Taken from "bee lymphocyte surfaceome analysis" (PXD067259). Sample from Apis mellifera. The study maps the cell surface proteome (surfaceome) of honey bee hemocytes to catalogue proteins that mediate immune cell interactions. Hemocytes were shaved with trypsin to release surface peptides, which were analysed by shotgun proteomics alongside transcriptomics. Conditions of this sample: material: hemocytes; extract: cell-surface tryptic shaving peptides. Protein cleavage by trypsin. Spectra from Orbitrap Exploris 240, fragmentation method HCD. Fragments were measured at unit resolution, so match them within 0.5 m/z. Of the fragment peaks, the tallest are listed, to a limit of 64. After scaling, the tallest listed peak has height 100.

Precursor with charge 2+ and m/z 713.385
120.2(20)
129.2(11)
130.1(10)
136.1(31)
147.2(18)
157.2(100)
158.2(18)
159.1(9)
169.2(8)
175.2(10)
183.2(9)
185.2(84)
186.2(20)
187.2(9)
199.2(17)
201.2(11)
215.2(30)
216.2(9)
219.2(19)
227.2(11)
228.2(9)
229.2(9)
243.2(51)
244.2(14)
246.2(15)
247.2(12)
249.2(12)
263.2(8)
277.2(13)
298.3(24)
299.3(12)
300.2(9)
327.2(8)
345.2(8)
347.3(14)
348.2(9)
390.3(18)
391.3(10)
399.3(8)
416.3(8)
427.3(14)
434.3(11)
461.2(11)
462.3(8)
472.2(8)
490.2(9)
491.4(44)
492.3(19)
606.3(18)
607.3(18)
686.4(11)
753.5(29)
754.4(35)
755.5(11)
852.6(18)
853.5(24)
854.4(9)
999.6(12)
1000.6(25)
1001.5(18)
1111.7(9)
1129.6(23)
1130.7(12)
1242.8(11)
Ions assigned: y(1)+ +K 147.2 | y(2)+ +V 246.2 | y(3)+ +T 347.3 | y(4)+ +S 434.3 | y(5)+ +G 491.4 | y(6)+ +D 606.3 | y(7)+ +F 753.5 | y(8)+ +V 852.6 | y(9)+ +F 999.6 | b(2)+ +AI 185.2 | b(3)+ +I 298.3 | b(4)+ +E 427.3 | y(1)-H2O+ 129.2 | y(4)-H2O+ 416.3 | a(2)+ 157.2 | a(4)+ 399.3 | immonium F 120.2 | y(5)+ 13C 492.3
Possible peptides:
#1 AIIEFVFDGSTVK (confidence 0.99)
Modifications: none; Theoretical neutral mass: 1424.7551 Da; Matched intensity: 41%; Source protein: Staphylococcal nuclease domain-containing protein 1 (LOC552259, A0A7M7R8D2); Location: 186-198; Taxon: Apis mellifera; Observed mass: 1424.755 Da